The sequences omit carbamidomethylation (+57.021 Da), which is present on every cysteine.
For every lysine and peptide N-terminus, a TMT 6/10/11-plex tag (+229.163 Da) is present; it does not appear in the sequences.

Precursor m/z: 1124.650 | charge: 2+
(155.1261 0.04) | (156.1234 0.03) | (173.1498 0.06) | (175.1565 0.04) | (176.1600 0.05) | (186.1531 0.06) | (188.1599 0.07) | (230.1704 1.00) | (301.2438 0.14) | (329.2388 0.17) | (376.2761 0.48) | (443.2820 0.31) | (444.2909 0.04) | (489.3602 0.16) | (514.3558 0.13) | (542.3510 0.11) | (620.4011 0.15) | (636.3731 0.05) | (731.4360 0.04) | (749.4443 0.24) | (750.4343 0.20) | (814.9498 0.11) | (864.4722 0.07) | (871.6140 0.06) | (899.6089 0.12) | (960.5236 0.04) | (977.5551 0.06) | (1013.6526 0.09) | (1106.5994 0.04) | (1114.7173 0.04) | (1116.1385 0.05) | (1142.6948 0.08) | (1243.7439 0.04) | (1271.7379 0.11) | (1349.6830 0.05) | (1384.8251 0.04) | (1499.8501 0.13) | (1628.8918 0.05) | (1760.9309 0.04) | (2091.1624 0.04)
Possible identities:
- VNVKNEEIDEMIK - 99%
Molecular formula: C90[13C]12H173N20[15N]3O30S
Calculated mass: 2247.2753 Da
Bond coverage: 12 of 12
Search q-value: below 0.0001
Taxon: Mus musculus
Neutral mass: 2247.285 Da
Peaks accounted for:
mz,ion
376.28,y1
489.36,y2
620.40,y3
749.44,y4
864.47,y5
977.56,y6
1106.60,y7
1349.68,y9
960.52,y12^2+
329.24,b1
443.28,b2
542.35,b3
899.61,b4
1013.65,b5
1142.69,b6
1271.74,b7
636.37,b7^2+
1384.83,b8
1499.85,b9
750.43,b9^2+
1628.89,b10
814.95,b10^2+
731.44,y4-18
301.24,a1
514.36,a3
871.61,a4
1243.74,a7
1116.14,parent-17^2+
230.17,tag ion

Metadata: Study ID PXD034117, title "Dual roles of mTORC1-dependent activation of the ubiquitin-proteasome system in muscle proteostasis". Sample from Mus musculus. Experimental condition: material: skeletal muscle. For digestion, trypsin was used. Tandem mass spectra were obtained on Q Exactive HF.